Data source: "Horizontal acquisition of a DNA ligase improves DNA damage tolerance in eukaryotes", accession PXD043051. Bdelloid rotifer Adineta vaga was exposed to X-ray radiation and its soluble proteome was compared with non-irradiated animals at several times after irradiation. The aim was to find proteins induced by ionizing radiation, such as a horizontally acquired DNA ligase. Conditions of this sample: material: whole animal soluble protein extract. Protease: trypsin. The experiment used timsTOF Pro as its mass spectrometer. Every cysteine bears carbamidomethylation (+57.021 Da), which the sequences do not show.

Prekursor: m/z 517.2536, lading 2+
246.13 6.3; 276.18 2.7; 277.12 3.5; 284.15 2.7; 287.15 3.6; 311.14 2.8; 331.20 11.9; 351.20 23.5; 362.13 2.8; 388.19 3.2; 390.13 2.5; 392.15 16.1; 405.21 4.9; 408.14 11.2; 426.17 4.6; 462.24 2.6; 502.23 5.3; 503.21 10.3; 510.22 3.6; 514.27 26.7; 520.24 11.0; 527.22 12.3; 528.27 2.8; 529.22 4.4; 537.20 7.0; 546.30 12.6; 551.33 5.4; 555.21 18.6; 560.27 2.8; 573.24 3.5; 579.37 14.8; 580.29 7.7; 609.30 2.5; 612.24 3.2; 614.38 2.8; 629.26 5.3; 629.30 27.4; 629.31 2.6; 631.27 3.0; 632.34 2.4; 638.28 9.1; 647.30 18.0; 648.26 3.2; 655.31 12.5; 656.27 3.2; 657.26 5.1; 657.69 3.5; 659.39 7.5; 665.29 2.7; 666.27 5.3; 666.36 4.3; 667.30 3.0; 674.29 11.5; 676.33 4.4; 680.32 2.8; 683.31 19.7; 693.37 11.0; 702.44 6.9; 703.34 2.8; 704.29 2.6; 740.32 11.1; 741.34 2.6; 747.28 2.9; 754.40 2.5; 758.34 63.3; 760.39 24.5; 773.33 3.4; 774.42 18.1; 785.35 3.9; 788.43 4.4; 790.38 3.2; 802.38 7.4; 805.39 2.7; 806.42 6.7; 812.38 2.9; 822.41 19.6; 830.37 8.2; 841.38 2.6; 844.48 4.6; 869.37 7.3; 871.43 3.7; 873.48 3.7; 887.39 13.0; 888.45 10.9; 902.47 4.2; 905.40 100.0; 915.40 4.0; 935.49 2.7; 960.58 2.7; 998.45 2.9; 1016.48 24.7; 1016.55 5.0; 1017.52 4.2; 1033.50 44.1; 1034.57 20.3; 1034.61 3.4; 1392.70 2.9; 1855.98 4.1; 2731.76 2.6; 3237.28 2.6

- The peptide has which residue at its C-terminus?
  It is lysine (K).

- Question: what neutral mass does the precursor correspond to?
  1032.493 Da. Working: subtract the proton mass 1.00728 from the m/z, then multiply by 2.

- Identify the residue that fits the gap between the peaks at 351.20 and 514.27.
  Subtraction gives 163.07, which matches the residue mass of tyrosine (Y) (163.06).

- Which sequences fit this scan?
  KFEDYFGK, 0.99

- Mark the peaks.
  - 351.20: y3
- 514.27: y4
- 629.30: y5
- 758.34: y6
- 905.40: y7
- 405.21: b3
- 520.24: b4
- 683.31: b5
- 830.37: b6
- 887.39: b7
- 740.32: y6-18
- 388.19: b3-17
- 502.23: b4-18
- 503.21: b4-17
- 665.29: b5-18
- 655.31: a5
- 802.38: a6
- 1033.50: precursor
- 390.13: EDY-18 internal
- 392.15: FED internal
- 408.14: EDY internal
- 555.21: FEDY internal

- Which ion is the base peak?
  What appears at m/z 905.40 is y7, namely the last 7 residues (FEDYFGK), charge 1+.